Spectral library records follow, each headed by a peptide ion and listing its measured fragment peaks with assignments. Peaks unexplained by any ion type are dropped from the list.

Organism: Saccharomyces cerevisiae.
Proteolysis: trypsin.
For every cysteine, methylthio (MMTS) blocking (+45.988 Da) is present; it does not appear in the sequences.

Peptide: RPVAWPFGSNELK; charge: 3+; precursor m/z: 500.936
120.08/18.04 (imm(F))
129.10/18.47 (y1-H2O)
130.09/11.49 (y1-NH3)
147.11/16.05 (y1)
159.09/69.87 (imm(W))
217.13/19.19 (int. PF-CO)
244.09/4.75 (int. NE)
245.13/5.89 (int. PF)
260.20/13.54 (y2)
305.68/8.94 (b5 2+)
353.23/10.16 (b3)
371.23/4.27 (y3-H2O)
388.15/9.57 (int. GSNE)
396.27/22.83 (a4)
424.27/69.34 (b4)
446.23/13.79 (y8 2+)
582.35/53.47 (a5)
590.32/6.59 (y5)
610.35/100.00 (b5)
632.27/5.24 (int. PFGSNE)
647.34/56.69 (y6)
794.41/45.31 (y7)
873.45/4.84 (y8-H2O)
891.46/26.95 (y8)
Estimated confidence: confident

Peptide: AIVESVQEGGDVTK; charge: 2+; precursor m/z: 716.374
102.06/14.42 (imm(E))
129.10/67.05 (y1-H2O)
130.09/43.87 (y1-NH3)
147.11/100.00 (y1)
157.14/57.10 (a2)
185.13/56.05 (b2)
248.16/27.27 (y2)
284.20/14.71 (b3)
462.26/14.98 (y4)
576.31/26.54 (y6)
705.34/16.83 (y7)
1019.50/23.17 (y10)
1020.51/29.30 (y10 13C)
Estimated confidence: probable